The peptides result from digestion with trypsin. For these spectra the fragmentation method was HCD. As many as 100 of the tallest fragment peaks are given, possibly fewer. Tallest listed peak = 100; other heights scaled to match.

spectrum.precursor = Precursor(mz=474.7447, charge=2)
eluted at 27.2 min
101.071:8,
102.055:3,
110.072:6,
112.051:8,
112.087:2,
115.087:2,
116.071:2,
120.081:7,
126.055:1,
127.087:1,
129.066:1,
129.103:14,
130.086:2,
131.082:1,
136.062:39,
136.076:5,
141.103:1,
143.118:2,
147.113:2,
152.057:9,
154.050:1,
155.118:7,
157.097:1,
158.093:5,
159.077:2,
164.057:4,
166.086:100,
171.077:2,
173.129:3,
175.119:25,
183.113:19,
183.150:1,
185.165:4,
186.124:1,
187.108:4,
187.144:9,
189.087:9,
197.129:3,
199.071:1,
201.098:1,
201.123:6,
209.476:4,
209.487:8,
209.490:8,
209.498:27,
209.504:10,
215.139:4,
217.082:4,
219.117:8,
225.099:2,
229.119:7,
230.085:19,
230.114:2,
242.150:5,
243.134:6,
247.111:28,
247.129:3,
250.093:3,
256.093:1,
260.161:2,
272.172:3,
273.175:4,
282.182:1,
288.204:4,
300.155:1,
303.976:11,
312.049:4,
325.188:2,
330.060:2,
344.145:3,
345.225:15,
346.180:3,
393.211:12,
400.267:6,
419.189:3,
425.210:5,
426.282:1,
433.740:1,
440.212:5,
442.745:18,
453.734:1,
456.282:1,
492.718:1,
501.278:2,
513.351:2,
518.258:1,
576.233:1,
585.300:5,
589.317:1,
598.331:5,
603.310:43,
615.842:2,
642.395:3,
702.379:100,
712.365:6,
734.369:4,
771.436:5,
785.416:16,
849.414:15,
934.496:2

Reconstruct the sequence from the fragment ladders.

Precursor neutral mass is 947.475 Da (m/z 474.7447, charge state 2+).

Beginning at water plus a proton (19.018), read the y ions from the C-terminus:
y1 175.119: +156.101 = R
y2 288.204: +113.085 = L/I
y3 345.225: +57.021 = G
y5 603.310: +258.085 = maybe E + E
y6 702.379: +99.069 = V
y7 849.414: +147.035 = M(+15.99)
Whole peptide (MH+) minus the last y ion: 99.07 = V

The b ladder begins at 1.007 (a proton) and is read from the N-terminus:
b2 247.111: +246.104 = a mass that would fit M(+15.99) + V
b3 346.180: +99.069 = V

What the steps support is VM(ox)V{258.085}GLR; they leave the rest open. Each L may be isoleucine.

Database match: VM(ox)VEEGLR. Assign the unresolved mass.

The gap of 258.085 is EE, calculated 258.085.
Its calculated mass is 947.475 Da, and the precursor gives 947.475.

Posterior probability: 0.99
Annotated peaks: 102.055: Imm-E, 112.087: Imm-R-NH3, 158.093: y1-NH3, 175.119: y1, 183.113: b2-CH4SO, 219.117: a2, 247.111: b2, 282.182: b3-CH4SO, 288.204: y2, 300.155: int EGL, 345.225: y3, 346.180: b3, 393.211: y7-CH4SO++, 425.210: y7++, 442.745: precursor-CH4SO++, 585.300: y5-H2O, 603.310: y5, 702.379: y6, 785.416: y7-CH4SO, 849.414: y7